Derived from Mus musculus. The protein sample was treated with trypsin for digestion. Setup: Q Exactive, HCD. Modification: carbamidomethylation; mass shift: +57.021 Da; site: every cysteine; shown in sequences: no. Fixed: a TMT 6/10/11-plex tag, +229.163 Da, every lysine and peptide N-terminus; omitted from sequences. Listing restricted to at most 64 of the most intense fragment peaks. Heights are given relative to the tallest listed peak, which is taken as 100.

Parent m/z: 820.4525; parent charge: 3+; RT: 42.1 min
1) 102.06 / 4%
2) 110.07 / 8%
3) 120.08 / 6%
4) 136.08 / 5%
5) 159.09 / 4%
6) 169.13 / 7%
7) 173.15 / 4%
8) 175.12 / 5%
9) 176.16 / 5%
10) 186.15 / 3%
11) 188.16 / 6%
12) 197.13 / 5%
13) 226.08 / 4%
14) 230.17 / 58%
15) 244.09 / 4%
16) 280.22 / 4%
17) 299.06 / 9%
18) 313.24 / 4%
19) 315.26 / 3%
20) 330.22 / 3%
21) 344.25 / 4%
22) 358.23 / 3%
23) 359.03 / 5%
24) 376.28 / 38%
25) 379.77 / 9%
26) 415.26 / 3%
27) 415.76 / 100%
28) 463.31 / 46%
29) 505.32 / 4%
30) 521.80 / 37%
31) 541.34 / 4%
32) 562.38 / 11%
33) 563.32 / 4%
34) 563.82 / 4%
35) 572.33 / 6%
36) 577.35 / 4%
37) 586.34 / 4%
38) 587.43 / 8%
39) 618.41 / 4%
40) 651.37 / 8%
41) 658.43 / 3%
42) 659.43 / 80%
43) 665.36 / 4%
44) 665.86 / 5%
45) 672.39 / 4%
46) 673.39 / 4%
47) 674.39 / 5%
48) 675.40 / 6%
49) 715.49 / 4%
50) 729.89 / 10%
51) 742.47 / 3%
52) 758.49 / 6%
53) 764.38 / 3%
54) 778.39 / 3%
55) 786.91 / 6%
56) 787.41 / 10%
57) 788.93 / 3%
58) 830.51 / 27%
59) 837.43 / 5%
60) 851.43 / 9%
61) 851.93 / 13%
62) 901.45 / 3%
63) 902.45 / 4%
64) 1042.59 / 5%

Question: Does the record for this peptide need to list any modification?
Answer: Nope.

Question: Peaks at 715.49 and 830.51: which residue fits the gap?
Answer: The step is 115.02; aspartate (D) has residue mass 115.03 and matches it.

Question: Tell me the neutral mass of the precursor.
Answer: 2458.336 Da, where the mass equals 3 times (m/z − 1.00728).

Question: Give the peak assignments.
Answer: y1 = 376.28, y2 = 463.31, y3 = 562.38, y4 = 659.43, y4(2+) = 330.22, y5 = 758.49, b1 = 587.43, b2 = 715.49, b3 = 830.51, b3(2+) = 415.76, b5 = 1042.59, b5(2+) = 521.80, b6(2+) = 572.33, b7(2+) = 665.36, b8(2+) = 729.89, b9(2+) = 786.91, b10(2+) = 851.43, b6-H2O(2+) = 563.32, b9-NH3(2+) = 778.39, int. VP-CO = 169.13, int. VP = 197.13, int. QD = 244.09, imm(E) = 102.06, imm(W) = 159.09, whole tag = 230.17, b6-H2O(2+) isotope = 563.82, b7(2+) isotope = 665.86, b9(2+) isotope = 787.41, b10(2+) isotope = 851.93

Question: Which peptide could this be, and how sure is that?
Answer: KQDPDTWENEVPVSK (0.99)

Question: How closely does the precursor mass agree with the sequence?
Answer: Theoretical m/z 820.4510; mass error +1.8 ppm.

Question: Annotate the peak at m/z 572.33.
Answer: At m/z 572.33 the ion is b6(2+), which denotes the first 6 residues (KQDPDT), charge 2+.